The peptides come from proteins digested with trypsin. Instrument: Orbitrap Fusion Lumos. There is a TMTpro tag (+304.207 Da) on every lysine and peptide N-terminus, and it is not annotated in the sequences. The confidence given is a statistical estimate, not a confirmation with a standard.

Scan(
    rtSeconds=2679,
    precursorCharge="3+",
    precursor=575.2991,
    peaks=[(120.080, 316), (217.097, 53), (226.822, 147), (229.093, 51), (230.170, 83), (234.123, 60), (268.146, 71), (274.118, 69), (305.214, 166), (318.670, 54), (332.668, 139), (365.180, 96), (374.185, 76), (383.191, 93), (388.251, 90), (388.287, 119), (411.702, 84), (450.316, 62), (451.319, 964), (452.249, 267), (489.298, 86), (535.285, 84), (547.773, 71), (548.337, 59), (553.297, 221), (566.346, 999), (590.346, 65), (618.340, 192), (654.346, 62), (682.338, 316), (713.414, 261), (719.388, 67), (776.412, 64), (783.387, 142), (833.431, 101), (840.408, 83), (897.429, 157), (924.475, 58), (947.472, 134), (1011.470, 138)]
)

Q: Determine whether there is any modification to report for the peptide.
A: The answer is yes: oxidation on M1.

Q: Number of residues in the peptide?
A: Length: 10 residues.

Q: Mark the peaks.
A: 451.319 y1; 566.346 y2; 713.414 y3; 452.249 b1; 553.297 b2; 682.338 b3; 783.387 b4; 840.408 b5; 897.429 b6; 1011.470 b7; 548.337 y2-18; 924.475 y6-17; 489.298 b2-64; 535.285 b2-18; 618.340 b3-64; 719.388 b4-64; 776.412 b5-64; 833.431 b6-64; 947.472 b7-64; 654.346 a3; 229.093 int GGN; 120.080 Imm-F; 305.214 whole tag

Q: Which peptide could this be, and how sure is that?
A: M[Oxidation]TETGGNFDK (prob. 0.99)

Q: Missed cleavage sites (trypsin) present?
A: The peptide contains none.

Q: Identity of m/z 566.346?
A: m/z 566.346 = y2; the last 2 residues (DK), charge 1+.

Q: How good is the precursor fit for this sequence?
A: The error is +0.6 ppm, given a calculated m/z of 575.2987.